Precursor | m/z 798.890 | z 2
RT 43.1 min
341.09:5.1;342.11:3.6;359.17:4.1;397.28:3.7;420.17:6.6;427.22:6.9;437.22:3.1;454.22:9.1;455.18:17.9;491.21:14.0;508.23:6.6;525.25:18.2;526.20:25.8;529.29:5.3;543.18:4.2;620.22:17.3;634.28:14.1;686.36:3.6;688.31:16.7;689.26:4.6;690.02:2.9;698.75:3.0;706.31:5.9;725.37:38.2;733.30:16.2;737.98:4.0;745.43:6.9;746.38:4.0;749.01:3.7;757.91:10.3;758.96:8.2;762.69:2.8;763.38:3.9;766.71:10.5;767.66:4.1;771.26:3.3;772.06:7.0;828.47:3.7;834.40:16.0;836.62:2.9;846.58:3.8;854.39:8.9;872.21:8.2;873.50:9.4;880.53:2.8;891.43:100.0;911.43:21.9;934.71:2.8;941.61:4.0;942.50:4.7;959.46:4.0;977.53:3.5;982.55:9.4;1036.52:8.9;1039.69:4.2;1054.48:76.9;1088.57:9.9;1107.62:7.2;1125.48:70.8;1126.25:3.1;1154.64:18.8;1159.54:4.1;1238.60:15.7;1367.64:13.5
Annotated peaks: y4 at 420.17 | y5 at 491.21 | y6 at 620.22 | y7 at 733.30 | y8 at 834.40 | y9 at 891.43 | y10 at 1054.48 | y11 at 1125.48 | y12 at 1238.60 | y13 at 1367.64 | b3 at 359.17 | b5 at 543.18 | b6 at 706.31 | b7 at 763.38 | b9 at 977.53 | y9-H2O at 873.50 | y10-H2O at 1036.52 | y11-H2O at 1107.62 | b3-H2O at 341.09 | b4-H2O at 454.22 | b4-NH3 at 455.18 | b5-H2O at 525.25 | b5-NH3 at 526.20 | b6-H2O at 688.31 | b7-H2O at 745.43 | b9-H2O at 959.46 | b10-H2O at 1088.57 | b11-H2O at 1159.54
Call: QTEIAYGTLEAGS(fo)TK
Assignment confidence: 0.55
Could also be: QTEIAYGTLEAGST(fo)K 0.35
The peaks do not settle the modification site.
Observed mass: 1595.765 Da

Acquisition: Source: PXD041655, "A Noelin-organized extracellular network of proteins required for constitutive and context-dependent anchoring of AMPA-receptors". Organisms in this study: Mus musculus and Rattus norvegicus. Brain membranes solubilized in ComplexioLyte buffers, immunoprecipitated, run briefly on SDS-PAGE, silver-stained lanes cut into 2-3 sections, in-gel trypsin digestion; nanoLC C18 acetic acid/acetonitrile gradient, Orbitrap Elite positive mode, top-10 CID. The digest was prepared with trypsin. Spectra were acquired by CID fragmentation. Fragment m/z values are accurate only to about 0.5.